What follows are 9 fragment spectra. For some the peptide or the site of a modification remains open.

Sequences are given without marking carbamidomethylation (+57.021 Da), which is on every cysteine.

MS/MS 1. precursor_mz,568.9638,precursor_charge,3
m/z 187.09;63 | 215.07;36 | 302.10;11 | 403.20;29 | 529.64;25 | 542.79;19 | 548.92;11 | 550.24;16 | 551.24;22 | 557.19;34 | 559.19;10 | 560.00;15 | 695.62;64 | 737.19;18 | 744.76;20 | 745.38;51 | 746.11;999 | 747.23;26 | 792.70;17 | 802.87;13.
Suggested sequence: TITSEDVAEMHNILK[Label:2H(4)]
Conf.: 0.70
Peak assignments:
ion	m/z
a2	187.09
b2	215.07
b4	403.20
y12++	695.62
y13++	746.11

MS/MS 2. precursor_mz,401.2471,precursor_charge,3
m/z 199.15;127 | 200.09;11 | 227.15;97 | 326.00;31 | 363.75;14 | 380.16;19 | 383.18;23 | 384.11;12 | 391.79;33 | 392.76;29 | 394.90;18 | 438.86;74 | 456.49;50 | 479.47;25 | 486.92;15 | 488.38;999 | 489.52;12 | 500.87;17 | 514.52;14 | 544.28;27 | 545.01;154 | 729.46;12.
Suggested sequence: LLVM[Oxidation]LLAHGSK[Label:2H(4)]
Conf.: 0.85
Error: -0.6 ppm
Backbone bonds with an ion: 4 of 10
Taxon: Homo sapiens
Order taken from the database: L5-K11
Peak assignments:
ion	m/z
a2	199.15
b2	227.15
y8++	438.86
y9-H2O++	479.47
y9++	488.38
y10++	545.01
y7	729.46

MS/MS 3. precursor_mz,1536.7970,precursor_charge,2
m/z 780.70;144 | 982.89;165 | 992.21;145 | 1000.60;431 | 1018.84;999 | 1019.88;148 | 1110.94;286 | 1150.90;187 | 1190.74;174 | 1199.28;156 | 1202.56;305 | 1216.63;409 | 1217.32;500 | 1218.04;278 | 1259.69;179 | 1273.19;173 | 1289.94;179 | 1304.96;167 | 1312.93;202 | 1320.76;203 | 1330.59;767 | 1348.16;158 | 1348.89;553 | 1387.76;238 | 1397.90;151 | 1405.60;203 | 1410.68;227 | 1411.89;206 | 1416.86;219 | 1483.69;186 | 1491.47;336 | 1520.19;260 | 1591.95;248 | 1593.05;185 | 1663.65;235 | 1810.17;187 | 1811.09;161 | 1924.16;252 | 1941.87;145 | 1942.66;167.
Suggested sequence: EVEAVIPDHCIFASNTSALPISEIAAVSK[Label:2H(4)]
Conf.: 0.90
Error: +0.2 ppm
Backbone bonds with an ion: 10 of 28
Taxon: Homo sapiens
Order taken from the database: E1-V5, P7-D8, H9-I11, S14-T16, P20-K29
Peak assignments:
ion	m/z
y10	1018.84
y10 iso1	1019.88
y21++	1110.94
y12	1202.56
y23++	1216.63
y24++	1273.19
y13	1289.94
b12	1410.68
y16	1591.95
y16 iso1	1593.05
y18	1810.17
y18 iso1	1811.09
b18	1941.87

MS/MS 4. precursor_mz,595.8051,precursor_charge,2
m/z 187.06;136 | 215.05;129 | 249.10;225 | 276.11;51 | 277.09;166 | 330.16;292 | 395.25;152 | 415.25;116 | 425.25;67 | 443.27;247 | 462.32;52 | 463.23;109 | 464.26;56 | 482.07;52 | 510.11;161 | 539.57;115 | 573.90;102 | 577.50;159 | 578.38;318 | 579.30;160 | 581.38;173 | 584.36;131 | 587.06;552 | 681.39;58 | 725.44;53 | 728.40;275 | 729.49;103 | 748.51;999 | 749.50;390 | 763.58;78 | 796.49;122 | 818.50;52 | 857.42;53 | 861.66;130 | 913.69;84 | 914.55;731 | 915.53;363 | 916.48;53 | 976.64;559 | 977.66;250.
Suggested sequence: LYGEFADPFK[Label:2H(4)]
Conf.: 0.99
Error: -0.1 ppm
Backbone bonds with an ion: 7 of 9
Taxon: Homo sapiens
Order taken from the database: P8-K10
Peak assignments:
ion	m/z
a2	249.10
b2	277.09
y3	395.25
b4	463.23
y4	510.11
y9++	539.57
y5	581.38
p-H2O++	587.06
b6	681.39
y6	728.40
y6 iso1	729.49
b7	796.49
y7	857.42
y8	914.55
y8 iso1	915.53

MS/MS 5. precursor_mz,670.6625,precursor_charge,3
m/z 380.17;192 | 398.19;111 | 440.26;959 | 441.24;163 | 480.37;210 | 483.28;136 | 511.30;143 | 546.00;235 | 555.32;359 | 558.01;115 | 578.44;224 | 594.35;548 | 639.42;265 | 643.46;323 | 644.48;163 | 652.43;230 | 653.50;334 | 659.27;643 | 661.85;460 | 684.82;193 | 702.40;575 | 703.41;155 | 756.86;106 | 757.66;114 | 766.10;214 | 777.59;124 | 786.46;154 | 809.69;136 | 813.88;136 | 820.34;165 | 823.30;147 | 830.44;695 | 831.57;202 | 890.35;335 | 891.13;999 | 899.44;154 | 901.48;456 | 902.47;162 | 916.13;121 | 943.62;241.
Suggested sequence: none found

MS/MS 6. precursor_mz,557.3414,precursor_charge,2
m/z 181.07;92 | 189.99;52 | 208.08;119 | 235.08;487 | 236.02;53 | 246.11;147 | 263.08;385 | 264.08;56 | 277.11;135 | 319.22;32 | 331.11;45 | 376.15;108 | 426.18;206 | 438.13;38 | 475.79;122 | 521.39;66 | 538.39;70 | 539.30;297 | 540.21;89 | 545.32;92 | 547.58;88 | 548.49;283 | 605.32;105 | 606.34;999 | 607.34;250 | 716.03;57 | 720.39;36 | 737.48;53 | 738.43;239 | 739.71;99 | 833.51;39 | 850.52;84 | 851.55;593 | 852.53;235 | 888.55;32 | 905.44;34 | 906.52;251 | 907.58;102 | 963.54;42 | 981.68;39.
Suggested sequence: YVLK[Label:2H(4)]PATEGK[Label:2H(4)]
Conf.: 0.99
Error: +0.1 ppm
Backbone bonds with an ion: 8 of 9
Order taken from the database: T7-E8
Peak assignments:
ion	m/z
y2	208.08
a2	235.08
b2-NH3 or y5-H2O++	246.11
b2	263.08
y3-H2O	319.22
b3	376.15
y8++	426.18
y4	438.13
y9++	475.79
p-H2O++	548.49
b5	605.32
y6	606.34
y6 iso1	607.34
y7-H2O	720.39
y7	738.43
y8-H2O	833.51
y8	851.55
y8 iso1	852.53
b8-H2O	888.55
b8	906.52
b8 iso1	907.58
b9	963.54

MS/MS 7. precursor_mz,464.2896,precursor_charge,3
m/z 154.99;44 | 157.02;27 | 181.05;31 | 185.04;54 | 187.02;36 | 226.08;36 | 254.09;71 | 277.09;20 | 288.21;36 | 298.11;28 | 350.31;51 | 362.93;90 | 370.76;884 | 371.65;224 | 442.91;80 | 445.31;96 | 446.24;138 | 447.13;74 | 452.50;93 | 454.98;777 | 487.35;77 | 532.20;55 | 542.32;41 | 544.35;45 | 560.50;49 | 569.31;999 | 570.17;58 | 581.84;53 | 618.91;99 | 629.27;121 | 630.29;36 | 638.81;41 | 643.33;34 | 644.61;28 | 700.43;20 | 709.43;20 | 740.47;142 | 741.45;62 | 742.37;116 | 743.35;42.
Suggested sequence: no confident match

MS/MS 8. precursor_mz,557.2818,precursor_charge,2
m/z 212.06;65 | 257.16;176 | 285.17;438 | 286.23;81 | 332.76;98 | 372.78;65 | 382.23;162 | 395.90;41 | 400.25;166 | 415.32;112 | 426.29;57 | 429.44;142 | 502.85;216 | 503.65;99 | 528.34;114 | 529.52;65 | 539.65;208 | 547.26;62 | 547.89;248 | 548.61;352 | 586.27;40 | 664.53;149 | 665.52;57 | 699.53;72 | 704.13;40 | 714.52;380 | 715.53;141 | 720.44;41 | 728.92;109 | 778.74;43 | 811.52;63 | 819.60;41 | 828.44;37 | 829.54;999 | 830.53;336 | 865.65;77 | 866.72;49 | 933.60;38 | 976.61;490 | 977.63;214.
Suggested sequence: HFDWLYAR[Label:13C(6)]
Conf.: 0.99
Error: -0.8 ppm
Backbone bonds with an ion: 6 of 7
Taxon: Homo sapiens
Order taken from the database: Y6-A7
Peak assignments:
ion	m/z
a2	257.16
b2	285.17
b3-H2O	382.23
b3	400.25
y3	415.32
y4	528.34
p-H2O++	548.61
b4	586.27
b5	699.53
y5	714.52
y5 iso1	715.53
y6-H2O	811.52
y6	829.54
y6 iso1	830.53
b7	933.60
y7	976.61
y7 iso1	977.63

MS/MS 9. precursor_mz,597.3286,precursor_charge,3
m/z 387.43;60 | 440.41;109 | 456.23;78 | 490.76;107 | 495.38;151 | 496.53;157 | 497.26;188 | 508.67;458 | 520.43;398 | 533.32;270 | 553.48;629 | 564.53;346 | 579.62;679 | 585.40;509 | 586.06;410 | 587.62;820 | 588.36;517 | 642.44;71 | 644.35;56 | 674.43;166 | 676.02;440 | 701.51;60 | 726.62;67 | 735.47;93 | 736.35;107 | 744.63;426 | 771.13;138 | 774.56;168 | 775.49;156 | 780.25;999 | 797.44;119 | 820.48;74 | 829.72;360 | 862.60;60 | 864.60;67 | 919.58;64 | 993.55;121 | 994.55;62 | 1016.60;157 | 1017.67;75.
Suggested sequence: K[Label:2H(4)]VAHSDK[Label:2H(4)]PGSTSTASFR[Label:13C(6)]
Conf.: 0.99
Error: -1.4 ppm
Backbone bonds with an ion: 10 of 16
Taxon: Homo sapiens
Order taken from the database: S5-D6, S12-R17
Peak assignments:
ion	m/z
b4	440.41
b10++ or y10++	508.67
y15+++	520.43
y16+++	553.48
b6	642.44
y6	674.43
y13++	676.02
y14-H2O++	735.47
y14++	744.63
y15-H2O++	771.13
b7	774.56
y7	775.49
y15++	780.25
y16-H2O++	820.48
y16++	829.72
y8	862.60
y9	919.58
y10	1016.60
y10 iso1	1017.67

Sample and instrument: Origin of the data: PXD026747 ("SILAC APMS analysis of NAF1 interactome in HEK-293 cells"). Sample species: Homo sapiens. Affinity purification of GFP-tagged H/ACA RNP proteins (NAF1, NHP2, GAR1) from inducible HEK293 cells with SILAC labelling against control cells without the tagged protein. The aim is to map the interactome and the assembly intermediates of box H/ACA RNPs. Digestion was done with trypsin. The spectra were recorded on LTQ Orbitrap Elite. Fragment tolerance: 0.5 m/z.